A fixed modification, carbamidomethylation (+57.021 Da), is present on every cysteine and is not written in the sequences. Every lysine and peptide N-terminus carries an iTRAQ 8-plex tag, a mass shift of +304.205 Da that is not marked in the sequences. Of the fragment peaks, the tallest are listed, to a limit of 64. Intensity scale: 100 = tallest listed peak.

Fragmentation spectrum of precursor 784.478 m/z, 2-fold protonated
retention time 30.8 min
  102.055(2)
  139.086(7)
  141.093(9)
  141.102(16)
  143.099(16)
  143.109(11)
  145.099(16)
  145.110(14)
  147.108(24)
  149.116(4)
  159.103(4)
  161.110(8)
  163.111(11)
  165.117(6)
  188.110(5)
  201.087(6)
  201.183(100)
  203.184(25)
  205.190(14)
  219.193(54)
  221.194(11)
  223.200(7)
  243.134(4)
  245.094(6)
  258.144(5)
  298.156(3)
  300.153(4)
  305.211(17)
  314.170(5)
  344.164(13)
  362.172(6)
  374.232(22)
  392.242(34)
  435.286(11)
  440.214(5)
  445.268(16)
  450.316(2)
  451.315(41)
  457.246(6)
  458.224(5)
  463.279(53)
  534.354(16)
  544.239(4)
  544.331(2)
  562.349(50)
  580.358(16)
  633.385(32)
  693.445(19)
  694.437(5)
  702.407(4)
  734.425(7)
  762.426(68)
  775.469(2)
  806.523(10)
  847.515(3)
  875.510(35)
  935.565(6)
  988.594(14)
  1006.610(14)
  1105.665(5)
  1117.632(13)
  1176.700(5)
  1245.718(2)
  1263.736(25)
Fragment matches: 102.055 [imm. E], 201.087 [internal-AE], 243.134 [internal-EI], 300.153 [internal-VAE], 305.211 [whole tag], 314.170 [internal-AEI], 392.242 [b1], 435.286 [a2], 445.268 [b2-H2O], 451.315 [y1], 463.279 [b2], 534.354 [a3], 544.331 [b3-H2O], 562.349 [b3], 580.358 [y2], 633.385 [b4], 693.445 [y3], 762.426 [b5], 775.469 [p-H2O 2+], 806.523 [y4], 847.515 [a6], 875.510 [b6], 935.565 [y5], 988.594 [b7], 1006.610 [y6], 1105.665 [y7], 1117.632 [b8], 1176.700 [y8]
Top candidate: SAVAEILEK
Confidence: 99%
Formula: C56[13C]14H122N16[15N]2O21
Theoretical neutral mass: 1566.9442 Da
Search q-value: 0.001
Source protein: Large ribosomal subunit protein bL12 (rplL, B3DFA3)
Residues: 2-10

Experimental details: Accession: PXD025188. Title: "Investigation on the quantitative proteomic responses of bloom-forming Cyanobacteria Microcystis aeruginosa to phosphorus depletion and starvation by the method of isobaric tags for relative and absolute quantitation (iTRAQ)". Sample origin: Microcystis aeruginosa. Sample conditions: strain: FACHB-905; material: cells; medium: BG-11 with varied phosphorus; time: 7 days; mixed conditions: phosphorus 5.4 mg/L (2 replicates), 0.054 mg/L (3 replicates), 0 mg/L (3 replicates); fraction: SCX fraction 6. Digested with trypsin. Peptides were fragmented with HCD and the spectra were recorded on Q Exactive HF.